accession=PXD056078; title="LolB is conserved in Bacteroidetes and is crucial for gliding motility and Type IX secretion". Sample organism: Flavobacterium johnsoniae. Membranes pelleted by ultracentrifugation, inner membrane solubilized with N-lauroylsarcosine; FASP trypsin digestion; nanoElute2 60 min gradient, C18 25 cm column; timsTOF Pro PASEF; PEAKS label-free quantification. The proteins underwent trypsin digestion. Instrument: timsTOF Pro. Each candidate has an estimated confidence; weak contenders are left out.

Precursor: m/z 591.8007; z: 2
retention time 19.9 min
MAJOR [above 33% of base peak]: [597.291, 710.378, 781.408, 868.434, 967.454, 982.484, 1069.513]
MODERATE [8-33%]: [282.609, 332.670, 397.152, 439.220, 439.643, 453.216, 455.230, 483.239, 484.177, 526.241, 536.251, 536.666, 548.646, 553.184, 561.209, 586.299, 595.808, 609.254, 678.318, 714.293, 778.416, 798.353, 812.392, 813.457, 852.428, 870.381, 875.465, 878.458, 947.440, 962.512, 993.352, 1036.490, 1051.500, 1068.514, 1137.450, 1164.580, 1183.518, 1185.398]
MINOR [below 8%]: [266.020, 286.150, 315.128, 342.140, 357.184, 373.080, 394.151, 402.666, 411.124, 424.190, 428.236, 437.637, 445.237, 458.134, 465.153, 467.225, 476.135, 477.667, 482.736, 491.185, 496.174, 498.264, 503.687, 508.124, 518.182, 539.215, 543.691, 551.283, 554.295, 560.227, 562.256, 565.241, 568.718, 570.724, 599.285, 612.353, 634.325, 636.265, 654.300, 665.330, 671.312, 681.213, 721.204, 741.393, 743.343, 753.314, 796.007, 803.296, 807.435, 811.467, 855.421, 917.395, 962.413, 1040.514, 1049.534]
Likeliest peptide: ISNSAIASEYK
Probability: 99%
Modified residues: none; Formula: C51H83N13O19; Calculated mass: 1181.5928 Da; Precursor error: -5.0 ppm; Source protein: Xylan alpha-1,2-glucuronidase (SAMN05444388_12217, A0A1M5W2L5); Taxon: Flavobacterium johnsoniae; Residues the ladder does not order: E9-Y10
Peak assignments: y3 = 439.220 | b5-H2O = 455.230 | y9-H2O(2+) = 482.736 | y9-NH3(2+) = 483.239 | y4 = 526.241 | y5 = 597.291 | y6 = 710.378 | y7 = 781.408 | b9-H2O = 855.421 | y8 = 868.434 | y9 = 982.484 | b10 = 1036.490 | y10-H2O = 1051.500 | y10 = 1069.513